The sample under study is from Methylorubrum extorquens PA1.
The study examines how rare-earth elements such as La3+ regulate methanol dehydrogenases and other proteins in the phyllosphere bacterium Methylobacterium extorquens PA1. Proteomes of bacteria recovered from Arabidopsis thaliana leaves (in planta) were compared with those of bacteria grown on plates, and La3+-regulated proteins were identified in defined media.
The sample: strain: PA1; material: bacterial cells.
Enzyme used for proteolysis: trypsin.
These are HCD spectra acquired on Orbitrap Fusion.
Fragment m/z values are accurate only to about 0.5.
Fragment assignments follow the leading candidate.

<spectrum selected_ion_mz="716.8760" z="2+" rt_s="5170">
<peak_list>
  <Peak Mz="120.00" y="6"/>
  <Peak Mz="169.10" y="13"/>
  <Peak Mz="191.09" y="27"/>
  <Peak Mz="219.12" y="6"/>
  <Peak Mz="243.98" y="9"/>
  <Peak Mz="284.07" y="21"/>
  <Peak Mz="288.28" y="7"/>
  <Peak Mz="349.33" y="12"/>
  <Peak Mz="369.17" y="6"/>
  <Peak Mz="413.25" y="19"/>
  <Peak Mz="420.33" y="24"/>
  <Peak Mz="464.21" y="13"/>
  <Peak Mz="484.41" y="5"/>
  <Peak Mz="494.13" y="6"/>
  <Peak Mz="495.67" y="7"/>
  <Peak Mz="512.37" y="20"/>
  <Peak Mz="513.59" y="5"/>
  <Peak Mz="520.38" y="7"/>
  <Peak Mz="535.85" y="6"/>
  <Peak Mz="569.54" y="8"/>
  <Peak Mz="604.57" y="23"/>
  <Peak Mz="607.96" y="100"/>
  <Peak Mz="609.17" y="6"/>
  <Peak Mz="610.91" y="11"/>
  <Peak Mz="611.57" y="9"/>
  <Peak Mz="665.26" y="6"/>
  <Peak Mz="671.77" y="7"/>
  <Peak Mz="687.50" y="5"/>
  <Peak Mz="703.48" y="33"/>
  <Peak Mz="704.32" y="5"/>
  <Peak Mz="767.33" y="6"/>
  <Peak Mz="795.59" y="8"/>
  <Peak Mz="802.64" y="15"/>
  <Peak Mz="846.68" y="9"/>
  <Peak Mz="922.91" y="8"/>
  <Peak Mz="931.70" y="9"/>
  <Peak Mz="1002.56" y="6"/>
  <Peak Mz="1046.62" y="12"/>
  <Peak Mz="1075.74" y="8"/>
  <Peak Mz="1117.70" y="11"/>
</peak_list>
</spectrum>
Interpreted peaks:
y3 +SSR: 349.33
y4 +A: 420.33
y6 +AL: 604.57
y7 +V: 703.48
y8 +V: 802.64
y9 +E: 931.70
y10 +D: 1046.62
y11 +A: 1117.70
y12²⁺ +P: 607.96
b2 +AF: 219.12
b4-H2O: 369.17
b5-H2O: 484.41
a2: 191.09
a3: 288.28
y7 13C: 704.32
Candidate peptides:
1) AFPADEVVALASSR	0.99
Chemical formula: C63H101N17O21 | Precursor mass error: +1.2 ppm | Bonds covered: 9 of 13 | Order not shown by the fragments: A1-F2, A9-L10, S12-R14